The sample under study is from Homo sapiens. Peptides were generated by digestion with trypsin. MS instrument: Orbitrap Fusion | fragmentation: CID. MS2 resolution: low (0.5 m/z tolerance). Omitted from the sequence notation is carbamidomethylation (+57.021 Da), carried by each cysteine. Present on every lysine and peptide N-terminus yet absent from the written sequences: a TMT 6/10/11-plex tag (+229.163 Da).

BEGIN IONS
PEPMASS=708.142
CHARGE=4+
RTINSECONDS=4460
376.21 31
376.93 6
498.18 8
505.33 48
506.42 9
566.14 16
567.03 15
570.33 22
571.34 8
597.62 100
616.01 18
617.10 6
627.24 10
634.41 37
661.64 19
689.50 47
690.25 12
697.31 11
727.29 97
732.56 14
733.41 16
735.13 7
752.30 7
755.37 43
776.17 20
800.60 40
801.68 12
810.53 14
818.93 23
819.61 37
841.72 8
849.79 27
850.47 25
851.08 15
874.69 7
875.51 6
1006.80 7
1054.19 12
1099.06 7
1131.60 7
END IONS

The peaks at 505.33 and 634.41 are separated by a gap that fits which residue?
It works out to 129.08, which fits glutamate (E) (residue mass 129.04).

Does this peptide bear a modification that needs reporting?
None to report.

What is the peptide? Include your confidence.
VQIPGLENLQMFVPDTLAEEK
Est. probability: 99%

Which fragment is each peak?
376.21 (y1), 505.33 (y2), 506.42 (y2 isotope), 570.33 (b3), 571.34 (b3 isotope), 597.62 (b9++), 616.01 (y9++), 634.41 (y3), 661.64 (b10++), 689.50 (y10++), 727.29 (b11++), 755.37 (y11++), 800.60 (b12++), 818.93 (y12++), 849.79 (b13++), 1006.80 (b16++), 1099.06 (b18++), 1131.60 (y8)

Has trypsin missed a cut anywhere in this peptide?
None.

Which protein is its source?
Mitogen-activated protein kinase kinase kinase 4 (MAP3K4, Q9Y6R4), residues 853 to 873.

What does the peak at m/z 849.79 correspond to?
At m/z 849.79 the ion is b13++, which denotes the first 13 residues (VQIPGLENLQMFV), charge 2+.